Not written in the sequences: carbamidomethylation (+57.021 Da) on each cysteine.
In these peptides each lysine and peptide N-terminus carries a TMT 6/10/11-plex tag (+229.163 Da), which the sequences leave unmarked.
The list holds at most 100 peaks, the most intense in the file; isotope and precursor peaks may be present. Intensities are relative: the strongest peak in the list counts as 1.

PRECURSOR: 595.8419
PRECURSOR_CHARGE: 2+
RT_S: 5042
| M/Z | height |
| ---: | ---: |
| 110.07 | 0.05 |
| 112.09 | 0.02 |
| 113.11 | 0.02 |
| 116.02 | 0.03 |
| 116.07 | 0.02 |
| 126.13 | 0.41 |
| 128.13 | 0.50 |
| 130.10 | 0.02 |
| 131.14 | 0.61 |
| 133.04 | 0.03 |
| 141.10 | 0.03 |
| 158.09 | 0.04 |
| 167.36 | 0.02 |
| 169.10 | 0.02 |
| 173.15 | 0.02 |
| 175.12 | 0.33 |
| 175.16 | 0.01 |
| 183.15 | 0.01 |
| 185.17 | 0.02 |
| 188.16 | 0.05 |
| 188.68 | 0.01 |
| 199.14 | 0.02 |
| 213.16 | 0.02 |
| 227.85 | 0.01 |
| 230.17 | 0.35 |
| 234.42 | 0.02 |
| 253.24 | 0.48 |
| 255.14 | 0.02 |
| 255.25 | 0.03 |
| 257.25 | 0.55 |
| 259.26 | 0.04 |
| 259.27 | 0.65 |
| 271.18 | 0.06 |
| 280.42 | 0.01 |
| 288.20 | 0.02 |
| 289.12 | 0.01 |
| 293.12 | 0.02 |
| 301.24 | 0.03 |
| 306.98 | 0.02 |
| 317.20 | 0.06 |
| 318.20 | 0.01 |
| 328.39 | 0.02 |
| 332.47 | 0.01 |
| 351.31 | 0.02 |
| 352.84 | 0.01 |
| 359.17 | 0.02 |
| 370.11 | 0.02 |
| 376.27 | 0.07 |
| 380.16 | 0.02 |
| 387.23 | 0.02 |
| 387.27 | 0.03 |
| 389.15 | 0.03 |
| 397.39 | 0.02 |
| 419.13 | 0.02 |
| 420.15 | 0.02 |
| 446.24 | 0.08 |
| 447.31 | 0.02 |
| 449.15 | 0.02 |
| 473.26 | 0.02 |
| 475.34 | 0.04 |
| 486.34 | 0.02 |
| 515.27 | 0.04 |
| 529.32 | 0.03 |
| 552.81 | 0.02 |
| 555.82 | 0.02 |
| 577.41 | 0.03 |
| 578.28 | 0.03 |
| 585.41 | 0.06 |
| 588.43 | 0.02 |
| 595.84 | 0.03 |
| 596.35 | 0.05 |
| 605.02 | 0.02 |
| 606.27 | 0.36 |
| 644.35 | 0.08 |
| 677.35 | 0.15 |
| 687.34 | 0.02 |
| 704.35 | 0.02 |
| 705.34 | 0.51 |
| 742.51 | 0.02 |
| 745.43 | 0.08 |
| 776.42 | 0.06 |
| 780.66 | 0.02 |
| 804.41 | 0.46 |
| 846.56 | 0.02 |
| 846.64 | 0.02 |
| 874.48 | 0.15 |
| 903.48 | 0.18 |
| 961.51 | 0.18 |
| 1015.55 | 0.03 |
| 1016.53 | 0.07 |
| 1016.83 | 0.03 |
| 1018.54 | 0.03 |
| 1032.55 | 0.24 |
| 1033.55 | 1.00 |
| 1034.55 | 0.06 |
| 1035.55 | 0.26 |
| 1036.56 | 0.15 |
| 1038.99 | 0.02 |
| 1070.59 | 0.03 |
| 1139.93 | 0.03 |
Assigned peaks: 131.14: reporter, 705.34: b4, 128.13: reporter, 804.41: b5, 126.13: reporter, 606.27: b3, 230.17: tag ion, 175.12: y1, 903.48: b6, 677.35: a4, 874.48: y7, 745.43: y6, 446.24: b2, 585.41: y5, 317.20: b1, 271.18: y2-NH3, 776.42: a5, 158.09: y1-NH3, 387.27: y3, 578.28: a3, 133.04: C(cam) immonium, 389.15: int. ECV, 595.84: precursor^2+, 359.17: int. CVV, 112.09: R-NH3 immonium, 687.34: b4-H2O, 288.20: y2, 486.34: y4, 318.20: b1 M+1
Interpretation: SECVVVIR (0.99)
Mods: only the fixed ones; Elemental formula: C48[13C]4H92N13[15N]O15S; Precursor mass error: +0.1 ppm; Matched intensity: 48%; Backbone bonds with an ion: 7 of 7; Measured neutral mass: 1189.669 Da

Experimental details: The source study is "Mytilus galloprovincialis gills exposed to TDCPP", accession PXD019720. The sample derives from Mytilus galloprovincialis. Experimental condition: run type: fraction series; material: gills; mixed conditions: control, solvent control (acetone) and TDCPP 10 µg/L at 7 and 28 days; extract: high pH reversed-phase peptide fraction; fraction: fraction 4. Digestion protease: trypsin. Measured on LTQ Orbitrap Elite.